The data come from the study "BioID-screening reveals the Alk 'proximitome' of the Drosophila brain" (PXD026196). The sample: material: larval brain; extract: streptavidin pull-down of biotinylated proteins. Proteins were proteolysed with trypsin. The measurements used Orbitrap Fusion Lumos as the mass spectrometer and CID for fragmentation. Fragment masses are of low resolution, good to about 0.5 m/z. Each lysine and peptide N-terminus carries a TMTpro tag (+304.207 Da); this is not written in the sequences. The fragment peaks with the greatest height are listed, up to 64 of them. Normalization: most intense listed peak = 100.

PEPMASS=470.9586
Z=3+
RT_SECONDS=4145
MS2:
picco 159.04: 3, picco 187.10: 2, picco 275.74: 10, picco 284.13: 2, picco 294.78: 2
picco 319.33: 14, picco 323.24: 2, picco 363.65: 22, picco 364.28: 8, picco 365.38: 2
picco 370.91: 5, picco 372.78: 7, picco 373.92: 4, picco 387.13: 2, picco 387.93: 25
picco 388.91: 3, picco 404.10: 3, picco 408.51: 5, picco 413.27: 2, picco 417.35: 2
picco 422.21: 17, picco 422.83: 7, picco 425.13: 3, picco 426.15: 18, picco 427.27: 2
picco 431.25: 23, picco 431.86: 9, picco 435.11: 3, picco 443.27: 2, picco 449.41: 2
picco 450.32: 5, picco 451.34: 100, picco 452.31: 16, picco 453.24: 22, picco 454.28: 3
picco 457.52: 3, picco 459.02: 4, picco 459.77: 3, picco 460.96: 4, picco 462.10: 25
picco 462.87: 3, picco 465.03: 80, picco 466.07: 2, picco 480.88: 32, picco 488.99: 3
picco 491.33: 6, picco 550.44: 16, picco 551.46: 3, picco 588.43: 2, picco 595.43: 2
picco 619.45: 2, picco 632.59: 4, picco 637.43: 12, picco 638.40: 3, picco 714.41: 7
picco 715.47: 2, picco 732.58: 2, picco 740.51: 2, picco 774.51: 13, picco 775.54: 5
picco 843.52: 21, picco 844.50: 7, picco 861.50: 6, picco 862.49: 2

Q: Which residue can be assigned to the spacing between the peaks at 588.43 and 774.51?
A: Difference 186.08, in line with tryptophan (W) (residue mass 186.08).

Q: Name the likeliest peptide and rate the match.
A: VSPWSVK 98%

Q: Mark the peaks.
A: 159.04 = immonium W, 275.74 = y2++, 319.33 = y3++, 387.93 = b4++, 422.21 = b5-H2O++, 431.25 = b5++, 451.34 = y1, 452.31 = y1 M+1, 460.96 = y5++, 465.03 = precursor-H2O+++, 480.88 = b6++, 491.33 = b2, 550.44 = y2, 551.46 = y2 M+1, 588.43 = b3, 619.45 = y3-H2O, 637.43 = y3, 638.40 = y3 M+1, 774.51 = b4, 775.54 = b4 M+1, 843.52 = b5-H2O, 844.50 = b5-H2O M+1, 861.50 = b5, 862.49 = b5 M+1

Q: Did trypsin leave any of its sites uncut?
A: No.

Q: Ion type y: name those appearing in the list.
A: y1, y2, y3 and y5.

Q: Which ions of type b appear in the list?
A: b2, b3, b4, b5 and b6.

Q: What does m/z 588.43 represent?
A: m/z 588.43 is b3: the first 3 residues (VSP), charge 1+.